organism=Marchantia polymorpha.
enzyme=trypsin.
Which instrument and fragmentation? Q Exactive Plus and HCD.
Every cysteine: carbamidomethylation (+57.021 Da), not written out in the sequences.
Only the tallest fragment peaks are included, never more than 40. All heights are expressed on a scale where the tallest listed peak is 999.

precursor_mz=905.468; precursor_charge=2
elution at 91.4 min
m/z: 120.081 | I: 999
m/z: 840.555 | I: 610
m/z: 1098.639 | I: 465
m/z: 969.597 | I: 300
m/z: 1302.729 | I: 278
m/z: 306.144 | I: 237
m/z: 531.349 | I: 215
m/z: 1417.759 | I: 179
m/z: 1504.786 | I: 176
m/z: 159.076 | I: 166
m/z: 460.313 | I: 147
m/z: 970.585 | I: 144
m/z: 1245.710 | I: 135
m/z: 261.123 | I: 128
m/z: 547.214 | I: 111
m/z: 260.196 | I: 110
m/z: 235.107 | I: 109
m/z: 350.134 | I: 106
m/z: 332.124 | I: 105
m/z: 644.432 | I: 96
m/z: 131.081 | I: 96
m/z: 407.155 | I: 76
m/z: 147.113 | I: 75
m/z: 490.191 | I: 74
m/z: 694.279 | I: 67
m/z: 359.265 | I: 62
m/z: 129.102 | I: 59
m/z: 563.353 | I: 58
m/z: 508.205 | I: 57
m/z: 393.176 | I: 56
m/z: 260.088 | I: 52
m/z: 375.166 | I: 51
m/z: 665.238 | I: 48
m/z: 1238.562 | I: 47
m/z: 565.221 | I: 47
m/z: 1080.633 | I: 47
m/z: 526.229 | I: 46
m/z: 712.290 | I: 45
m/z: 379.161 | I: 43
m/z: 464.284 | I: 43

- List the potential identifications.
  1) SAFSDGFEEPVIATVLK (almost certain, 99%)

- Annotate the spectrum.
  m/z 120.081: imm F
m/z 129.102: y1-H2O
m/z 131.081: a2
m/z 147.113: y1
m/z 159.076: b2
m/z 235.107: FS internal
m/z 260.088: SDG internal
m/z 260.196: y2
m/z 306.144: b3
m/z 332.124: FSD-H2O internal
m/z 350.134: FSD internal
m/z 359.265: y3
m/z 375.166: b4-H2O
m/z 393.176: b4
m/z 407.155: FSDG internal
m/z 460.313: y4
m/z 490.191: b5-H2O
m/z 508.205: b5
m/z 531.349: y5
m/z 547.214: b6-H2O
m/z 565.221: b6
m/z 644.432: y6
m/z 694.279: b7-H2O
m/z 712.290: b7
m/z 840.555: y8
m/z 969.597: y9
m/z 1080.633: y10-H2O
m/z 1098.639: y10
m/z 1245.710: y11
m/z 1302.729: y12
m/z 1417.759: y13
m/z 1504.786: y14